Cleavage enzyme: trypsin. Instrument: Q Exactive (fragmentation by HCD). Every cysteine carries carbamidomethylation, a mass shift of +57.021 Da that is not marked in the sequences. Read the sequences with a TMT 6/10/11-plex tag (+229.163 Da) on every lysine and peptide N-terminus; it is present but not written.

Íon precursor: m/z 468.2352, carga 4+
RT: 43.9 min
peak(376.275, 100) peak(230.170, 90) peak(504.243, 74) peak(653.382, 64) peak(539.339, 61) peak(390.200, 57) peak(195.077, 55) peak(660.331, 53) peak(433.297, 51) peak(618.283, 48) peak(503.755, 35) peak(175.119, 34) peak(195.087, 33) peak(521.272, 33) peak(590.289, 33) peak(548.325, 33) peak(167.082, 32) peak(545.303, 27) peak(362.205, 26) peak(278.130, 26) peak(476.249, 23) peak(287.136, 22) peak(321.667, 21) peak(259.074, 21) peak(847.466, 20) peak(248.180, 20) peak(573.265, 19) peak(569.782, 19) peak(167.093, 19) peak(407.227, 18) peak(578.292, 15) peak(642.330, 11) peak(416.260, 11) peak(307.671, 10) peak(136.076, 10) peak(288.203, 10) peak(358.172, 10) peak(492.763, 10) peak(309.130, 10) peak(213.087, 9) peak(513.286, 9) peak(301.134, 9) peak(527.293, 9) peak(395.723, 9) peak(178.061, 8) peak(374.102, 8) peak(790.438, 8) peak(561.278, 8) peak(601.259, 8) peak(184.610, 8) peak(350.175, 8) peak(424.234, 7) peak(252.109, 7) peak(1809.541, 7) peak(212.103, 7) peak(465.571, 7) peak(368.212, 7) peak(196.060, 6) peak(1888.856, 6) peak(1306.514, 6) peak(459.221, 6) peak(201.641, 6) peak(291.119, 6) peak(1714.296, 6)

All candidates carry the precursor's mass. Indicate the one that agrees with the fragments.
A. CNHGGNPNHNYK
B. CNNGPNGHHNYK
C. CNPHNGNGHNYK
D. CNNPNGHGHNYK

Option: D; peptide: CNNPNGHGHNYK. Matched b and y ions by option: 7 for A, 9 for B, 9 for C and 13 for D.

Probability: 0.99
Annotation: y_1 at 376.28; y_2 at 539.34; y_3 at 653.38; y_4 at 790.44; y_4++ at 395.72; y_5 at 847.47; y_5++ at 424.23; y_6++ at 492.76; y_7++ at 521.27; y_8++ at 578.29; b_1 at 390.20; b_2 at 504.24; b_3 at 618.28; y_8-NH3++ at 569.78; b_3-NH3 at 601.26; a_1 at 362.21; a_2 at 476.25; a_3 at 590.29; GH-CO internal at 167.09; GH internal at 195.09; NP internal at 212.10; HN internal at 252.11; NGH internal at 309.13; Y immonium at 136.08; cleaved tag at 230.17